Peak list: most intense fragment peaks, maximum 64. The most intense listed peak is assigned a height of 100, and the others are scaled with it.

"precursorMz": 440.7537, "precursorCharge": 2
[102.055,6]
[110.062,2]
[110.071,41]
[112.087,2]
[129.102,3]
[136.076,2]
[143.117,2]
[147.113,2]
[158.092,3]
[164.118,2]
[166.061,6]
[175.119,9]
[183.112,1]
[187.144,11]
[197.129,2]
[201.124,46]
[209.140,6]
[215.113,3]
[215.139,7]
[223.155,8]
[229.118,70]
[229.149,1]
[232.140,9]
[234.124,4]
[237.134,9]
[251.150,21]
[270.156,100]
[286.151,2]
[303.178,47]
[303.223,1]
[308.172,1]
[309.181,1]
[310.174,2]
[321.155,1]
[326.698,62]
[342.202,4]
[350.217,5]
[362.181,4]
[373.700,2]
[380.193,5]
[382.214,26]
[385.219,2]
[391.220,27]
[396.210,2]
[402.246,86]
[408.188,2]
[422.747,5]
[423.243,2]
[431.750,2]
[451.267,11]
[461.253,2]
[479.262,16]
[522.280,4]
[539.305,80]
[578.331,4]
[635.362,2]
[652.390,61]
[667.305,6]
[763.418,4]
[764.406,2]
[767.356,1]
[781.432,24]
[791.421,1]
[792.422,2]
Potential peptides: {"VELHVAGR": 0.99}
Modifications: none; Chemical formula: C38H65N13O11; Explained intensity: 92%; Bond coverage: 7 of 7; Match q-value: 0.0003; Protein's organism: Ramazzottius varieornatus
Identified fragments:
  270.16 y5^2
  402.25 y4
  539.31 y5
  229.12 b2
  326.70 y6^2
  652.39 y6
  303.18 y3
  201.12 a2
  110.07 H immonium
  391.22 y7^2
  382.21 y7-H2O^2
  781.43 y7
  251.15 internal LH
  479.26 b4
  451.27 a4
  175.12 y1
  232.14 y2
  237.13 internal HV
  223.16 internal LH-CO
  102.06 E immonium
  209.14 internal HV-CO
  380.19 internal ELH
  350.22 internal LHV
  578.33 b5
  522.28 y5-NH3
  342.20 b3
  362.18 internal ELH-H2O
  763.42 y7-H2O
  158.09 y1-NH3
  215.11 y2-NH3
  385.22 y4-NH3
  286.15 y3-NH3
  431.75 prec-H2O^2
  461.25 b4-H2O
  764.41 y7-NH3
  112.09 R-NH3 immonium
  635.36 y6-NH3
  308.17 internal HVA

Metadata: Species in the dataset: Ramazzottius varieornatus and Hypsibius exemplaris. Proteins were digested with trypsin. The instrument was Orbitrap Exploris 480, and the fragmentation method was HCD.